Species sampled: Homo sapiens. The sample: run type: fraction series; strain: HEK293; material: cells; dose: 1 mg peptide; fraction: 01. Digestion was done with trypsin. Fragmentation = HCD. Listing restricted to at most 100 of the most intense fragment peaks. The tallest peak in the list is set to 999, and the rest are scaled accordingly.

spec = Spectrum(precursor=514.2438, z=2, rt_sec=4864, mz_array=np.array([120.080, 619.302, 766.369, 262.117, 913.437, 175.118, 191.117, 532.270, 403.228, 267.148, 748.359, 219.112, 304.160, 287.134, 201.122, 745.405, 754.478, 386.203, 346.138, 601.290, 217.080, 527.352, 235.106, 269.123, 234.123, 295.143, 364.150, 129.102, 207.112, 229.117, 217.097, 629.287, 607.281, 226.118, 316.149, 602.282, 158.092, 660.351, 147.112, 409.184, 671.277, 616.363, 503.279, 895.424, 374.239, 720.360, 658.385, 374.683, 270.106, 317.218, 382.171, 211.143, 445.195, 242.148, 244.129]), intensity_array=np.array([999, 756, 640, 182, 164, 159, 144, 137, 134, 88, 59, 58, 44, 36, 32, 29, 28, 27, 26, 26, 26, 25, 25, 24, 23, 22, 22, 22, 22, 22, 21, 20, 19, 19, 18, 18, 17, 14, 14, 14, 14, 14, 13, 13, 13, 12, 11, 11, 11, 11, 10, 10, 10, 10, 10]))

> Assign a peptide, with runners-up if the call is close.
[+43.0058]-AFFSEVER (99%)

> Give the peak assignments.
F immonium: 120.080
y5: 619.302
y6: 766.369
b2: 262.117
y7: 913.437
y1: 175.118
y4: 532.270
y3: 403.228
internal FF-CO: 267.148
y6-H2O: 748.359
y2: 304.160
y2-NH3: 287.134
internal EV-CO: 201.122
y3-NH3: 386.203
internal FSE-H2O: 346.138
y5-H2O: 601.290
internal SE: 217.080
internal FS: 235.106
a2: 234.123
internal FF: 295.143
internal FSE: 364.150
internal FS-CO: 207.112
internal EV: 229.117
internal FS-H2O: 217.097
internal SEV: 316.149
y1-NH3: 158.092
b3: 409.184
y7-H2O: 895.424
y6-H2O 2+: 374.683
internal FFS: 382.171

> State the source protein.
Proliferation-associated protein 2G4 (PA2G4, Q9UQ80), residues 264 to 271.

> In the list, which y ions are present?
y1, y2, y3, y4, y5, y6 and y7.